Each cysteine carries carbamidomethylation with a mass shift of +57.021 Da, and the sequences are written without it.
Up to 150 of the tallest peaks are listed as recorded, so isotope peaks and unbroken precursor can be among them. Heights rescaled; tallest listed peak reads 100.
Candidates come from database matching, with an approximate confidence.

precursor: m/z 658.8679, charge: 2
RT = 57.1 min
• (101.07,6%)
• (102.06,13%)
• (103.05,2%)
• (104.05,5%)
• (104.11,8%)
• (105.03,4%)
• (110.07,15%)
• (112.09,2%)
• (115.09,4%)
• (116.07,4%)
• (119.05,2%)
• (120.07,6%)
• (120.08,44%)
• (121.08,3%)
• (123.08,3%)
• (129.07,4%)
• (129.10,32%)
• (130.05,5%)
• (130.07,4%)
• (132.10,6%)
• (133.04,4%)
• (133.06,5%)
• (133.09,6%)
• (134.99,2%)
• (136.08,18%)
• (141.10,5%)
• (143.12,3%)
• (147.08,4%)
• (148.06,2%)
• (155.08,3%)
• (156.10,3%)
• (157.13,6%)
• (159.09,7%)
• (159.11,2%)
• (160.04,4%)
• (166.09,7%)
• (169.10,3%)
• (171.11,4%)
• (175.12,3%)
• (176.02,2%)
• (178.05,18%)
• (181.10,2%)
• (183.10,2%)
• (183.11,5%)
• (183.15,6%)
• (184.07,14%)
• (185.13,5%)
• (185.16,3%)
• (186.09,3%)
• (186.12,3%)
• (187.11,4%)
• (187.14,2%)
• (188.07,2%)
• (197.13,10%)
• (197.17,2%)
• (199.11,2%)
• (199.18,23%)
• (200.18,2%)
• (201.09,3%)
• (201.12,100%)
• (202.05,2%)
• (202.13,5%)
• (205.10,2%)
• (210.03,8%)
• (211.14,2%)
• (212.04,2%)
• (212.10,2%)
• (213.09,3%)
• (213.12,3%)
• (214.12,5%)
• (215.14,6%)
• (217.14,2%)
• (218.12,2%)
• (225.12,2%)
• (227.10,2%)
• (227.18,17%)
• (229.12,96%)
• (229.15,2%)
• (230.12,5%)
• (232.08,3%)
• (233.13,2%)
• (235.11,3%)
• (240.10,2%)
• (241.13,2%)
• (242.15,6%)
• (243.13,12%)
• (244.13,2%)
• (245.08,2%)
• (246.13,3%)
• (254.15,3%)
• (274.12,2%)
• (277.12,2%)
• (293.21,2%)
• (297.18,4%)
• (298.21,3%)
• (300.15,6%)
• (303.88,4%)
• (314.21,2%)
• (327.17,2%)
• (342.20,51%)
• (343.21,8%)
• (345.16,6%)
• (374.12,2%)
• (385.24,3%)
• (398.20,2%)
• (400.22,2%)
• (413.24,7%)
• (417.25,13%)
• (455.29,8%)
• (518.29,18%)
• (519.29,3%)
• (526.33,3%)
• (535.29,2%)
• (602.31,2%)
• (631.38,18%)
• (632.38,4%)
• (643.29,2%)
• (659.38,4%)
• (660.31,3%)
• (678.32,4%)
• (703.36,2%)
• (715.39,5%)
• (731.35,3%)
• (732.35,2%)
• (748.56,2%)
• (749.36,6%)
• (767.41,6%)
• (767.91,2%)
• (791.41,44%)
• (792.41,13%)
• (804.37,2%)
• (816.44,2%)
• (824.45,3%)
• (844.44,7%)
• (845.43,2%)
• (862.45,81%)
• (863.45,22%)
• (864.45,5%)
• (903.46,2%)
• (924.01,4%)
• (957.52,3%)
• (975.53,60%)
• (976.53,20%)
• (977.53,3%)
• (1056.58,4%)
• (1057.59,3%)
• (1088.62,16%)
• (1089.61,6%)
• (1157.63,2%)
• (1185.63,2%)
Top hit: DIILACLTREI, probability 99%
Mods: only the fixed ones
Chemical formula: C57H101N15O18S
Theoretical neutral mass: 1315.7170 Da
Error: +3.2 ppm
Intensity explained: 62%
Bonds covered: 9 of 10
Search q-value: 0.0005
Precursor neutral mass: 1315.721 Da
Peptide ends: one end was not made by the enzyme
Order not shown by the fragments: D1-I2
Interpreted peaks: 102.06 E immonium, 112.09 R-NH3 immonium, 132.10 y1, 133.04 C(cam) immonium, 157.13 internal LA-CO, 185.13 internal LA, 187.14 internal LT-CO, 197.13 internal LT-H2O, 199.18 internal II-CO, 200.18 internal II-CO 13C, 201.12 a2, 202.13 a2 13C, 215.14 internal LT, 227.18 internal II, 229.12 b2, 230.12 b2 13C, 232.08 internal AC, 243.13 y2-H2O, 246.13 internal CL-CO, 274.12 internal CL, 298.21 internal ILA, 314.21 a3, 342.20 b3, 343.21 b3 13C, 345.16 internal LAC, 400.22 y3-NH3, 417.25 y3, 455.29 b4, 518.29 y4, 519.29 y4 13C, 526.33 b5, 631.38 y5, 632.38 y5 13C, 791.41 y6, 792.41 y6 13C, 844.44 y7-H2O, 845.43 y7-H2O 13C, 862.45 y7, 863.45 y7 13C, 864.45 y7 13C2, 957.52 y8-H2O, 975.53 y8, 976.53 y8 13C, 977.53 y8 13C2, 1056.58 b9, 1057.59 b9 13C, 1088.62 y9, 1089.61 y9 13C, 1157.63 a10, 1185.63 b10

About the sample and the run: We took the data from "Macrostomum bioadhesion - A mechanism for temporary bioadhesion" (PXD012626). The material is from Macrostomum lignano. Experimental condition: strain: DV1; material: tail tissue; extract: deglycosylated. Digestion enzyme: Lys-N. Fragment spectra were generated by HCD and measured on Q Exactive.